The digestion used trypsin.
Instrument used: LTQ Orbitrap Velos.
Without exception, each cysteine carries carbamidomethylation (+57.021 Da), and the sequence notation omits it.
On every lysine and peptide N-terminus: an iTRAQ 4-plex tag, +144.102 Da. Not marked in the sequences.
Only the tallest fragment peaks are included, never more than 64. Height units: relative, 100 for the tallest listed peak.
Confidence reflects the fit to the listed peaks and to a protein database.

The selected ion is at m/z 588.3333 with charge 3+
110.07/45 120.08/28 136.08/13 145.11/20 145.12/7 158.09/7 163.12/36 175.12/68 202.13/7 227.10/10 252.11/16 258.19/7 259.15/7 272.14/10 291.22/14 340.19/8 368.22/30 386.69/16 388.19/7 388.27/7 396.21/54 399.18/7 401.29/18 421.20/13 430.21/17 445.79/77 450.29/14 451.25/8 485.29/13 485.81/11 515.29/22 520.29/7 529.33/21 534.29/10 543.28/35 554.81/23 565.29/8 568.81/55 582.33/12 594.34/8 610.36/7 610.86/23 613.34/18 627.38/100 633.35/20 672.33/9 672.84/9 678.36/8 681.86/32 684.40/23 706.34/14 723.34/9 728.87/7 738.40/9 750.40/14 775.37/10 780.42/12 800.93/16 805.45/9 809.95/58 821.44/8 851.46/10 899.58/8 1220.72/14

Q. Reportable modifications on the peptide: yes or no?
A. No, nothing to report.

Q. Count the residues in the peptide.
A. 13 amino acid residues.

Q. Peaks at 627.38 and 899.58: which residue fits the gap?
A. Here the gap is 272.20, a match for lysine (K) with an iTRAQ 4-plex tag with its residue mass of 272.20.

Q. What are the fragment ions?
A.
  175.12 y1 +R
  401.29 y3 +IL
  627.38 y5 +PE
  899.58 y6 +K
  450.29 y6++
  485.81 y7++ +A
  529.33 y8++ +S
  1220.72 y9 +Y
  610.86 y9++
  684.40 y10++ +F
  202.13 b1 +G
  259.15 b2 +G
  396.21 b3 +H
  543.28 b4 +F
  272.14 b4++
  706.34 b5 +Y
  568.81 b8++ +SAK
  681.86 b10++ +PE
  738.40 b11++ +I
  158.09 y1-NH3
  610.36 y5-NH3
  775.37 b6-H2O
  388.19 b6-H2O++
  368.22 a3
  515.29 a4
  582.33 p-H2O+++
  227.10 internal-PE
  340.19 internal-PEI
  594.34 internal-YSAK
  110.07 immonium H
  120.08 immonium F
  136.08 immonium Y
  145.11 tag ion

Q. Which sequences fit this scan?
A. GGHFYSAKPEILR (0.99)

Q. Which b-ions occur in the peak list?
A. b1, b2, b3, b4, b5, b8, b10 and b11.